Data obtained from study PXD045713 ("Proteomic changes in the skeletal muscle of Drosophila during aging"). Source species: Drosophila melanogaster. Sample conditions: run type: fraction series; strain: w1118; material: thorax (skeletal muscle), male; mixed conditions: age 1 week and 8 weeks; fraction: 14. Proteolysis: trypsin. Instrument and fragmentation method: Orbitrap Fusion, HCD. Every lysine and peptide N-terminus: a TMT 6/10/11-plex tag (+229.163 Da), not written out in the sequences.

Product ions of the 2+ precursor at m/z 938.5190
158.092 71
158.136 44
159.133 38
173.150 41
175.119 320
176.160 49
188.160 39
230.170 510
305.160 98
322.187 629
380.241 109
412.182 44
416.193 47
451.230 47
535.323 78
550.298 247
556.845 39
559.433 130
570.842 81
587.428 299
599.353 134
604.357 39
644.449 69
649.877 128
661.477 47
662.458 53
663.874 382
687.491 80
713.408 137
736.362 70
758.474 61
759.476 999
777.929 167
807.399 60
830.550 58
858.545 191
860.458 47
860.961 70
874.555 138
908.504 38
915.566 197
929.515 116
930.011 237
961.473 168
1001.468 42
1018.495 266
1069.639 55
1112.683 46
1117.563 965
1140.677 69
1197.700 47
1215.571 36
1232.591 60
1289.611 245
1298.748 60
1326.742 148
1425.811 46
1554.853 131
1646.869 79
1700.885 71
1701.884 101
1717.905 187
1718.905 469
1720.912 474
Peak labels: 175.119 = y1 +R; 322.187 = y2 +F; 451.230 = y3 +E; 550.298 = y4 +V; 736.362 = y6 +GE; 807.399 = y7 +A; 961.473 = y9 +PG; 1018.495 = y10 +G; 1117.563 = y11 +V; 1232.591 = y12 +D; 1289.611 = y13 +G; 587.428 = b1 +K; 644.449 = b2 +G; 759.476 = b3 +D; 858.545 = b4 +V; 915.566 = b5 +G; 1069.639 = b7 +PG; 535.323 = b7^2+; 1140.677 = b8 +A; 570.842 = b8^2+; 1197.700 = b9 +G; 599.353 = b9^2+; 1326.742 = b10 +E; 663.874 = b10^2+; 1425.811 = b11 +V; 713.408 = b11^2+; 1554.853 = b12 +E; 777.929 = b12^2+; 158.092 = y1-NH3; 305.160 = y2-NH3; 1001.468 = y10-NH3; 1215.571 = y12-NH3; 559.433 = a1; 830.550 = a4; 1112.683 = a8; 1298.748 = a10; 929.515 = precursor-H2O^2+; 930.011 = precursor-NH3^2+; 412.182 = internal PGAGE; 230.170 = tag ion
Ranking:
#1 KGDVGPGAGEVEFR: almost certain
Modified residues: only the fixed ones | Monoisotopic mass: 1875.0256 Da | Intensity explained: 76% | Bond coverage: 12 of 13 | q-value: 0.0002 | Observed mass: 1875.023 Da | Order taken from the database: P6-G7